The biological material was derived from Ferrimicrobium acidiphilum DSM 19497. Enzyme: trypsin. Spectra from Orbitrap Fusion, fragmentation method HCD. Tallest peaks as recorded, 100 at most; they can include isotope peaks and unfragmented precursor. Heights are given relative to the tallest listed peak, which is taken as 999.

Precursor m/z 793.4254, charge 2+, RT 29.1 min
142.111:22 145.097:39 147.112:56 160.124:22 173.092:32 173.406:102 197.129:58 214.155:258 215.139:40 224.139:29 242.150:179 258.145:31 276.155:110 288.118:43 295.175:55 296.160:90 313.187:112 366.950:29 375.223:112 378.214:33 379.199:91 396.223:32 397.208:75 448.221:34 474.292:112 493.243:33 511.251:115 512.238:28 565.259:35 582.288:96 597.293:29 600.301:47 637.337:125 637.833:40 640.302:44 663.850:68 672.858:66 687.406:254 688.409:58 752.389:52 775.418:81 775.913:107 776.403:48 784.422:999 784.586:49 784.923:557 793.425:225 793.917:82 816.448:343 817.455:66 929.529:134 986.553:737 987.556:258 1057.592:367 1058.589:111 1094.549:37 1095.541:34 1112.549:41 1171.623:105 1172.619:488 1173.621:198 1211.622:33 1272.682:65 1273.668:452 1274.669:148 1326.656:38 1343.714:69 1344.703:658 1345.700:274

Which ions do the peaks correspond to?
147.112: y1, 276.155: y2, 375.223: y3, 474.292: y4, 687.406: y7, 816.448: y8, 929.529: y9, 986.553: y10, 1057.592: y11, 1172.619: y12, 1273.668: y13, 637.337: y13^2+, 1344.703: y14, 672.858: y14^2+, 242.150: b2, 313.187: b3, 600.301: b6, 1112.549: b12, 1211.622: b13, 258.145: y2-18, 663.850: y14-18^2+, 224.139: b2-18, 295.175: b3-18, 296.160: b3-17, 396.223: b4-18, 397.208: b4-17, 511.251: b5-18, 512.238: b5-17, 582.288: b6-18, 640.302: b7-17, 752.389: b8-18, 1094.549: b12-18, 214.155: a2, 784.422: p-18^2+, 793.425: p^2+, 145.097: internal AT-28, 173.092: internal AT, 288.118: internal ATN(+0.98), 637.833: y13^2+ 13C, 688.409: y7 13C, 784.923: p-18^2+ 13C, 817.455: y8 13C, 987.556: y10 13C, 1058.589: y11 13C, 1173.621: y12 13C, 1274.669: y13 13C, 1345.700: y14 13C

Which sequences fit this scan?
QIATN(+0.98)AGLEGGVVVEK [0.99]

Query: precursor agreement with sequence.
The calculated m/z is 793.4252, so the error is +0.2 ppm.

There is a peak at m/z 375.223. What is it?
Identity of m/z 375.223: y3 - the last 3 residues (VEK), charge 1+.

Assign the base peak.
The identity of the m/z 784.422 peak is p-18^2+: the whole peptide after loss of water.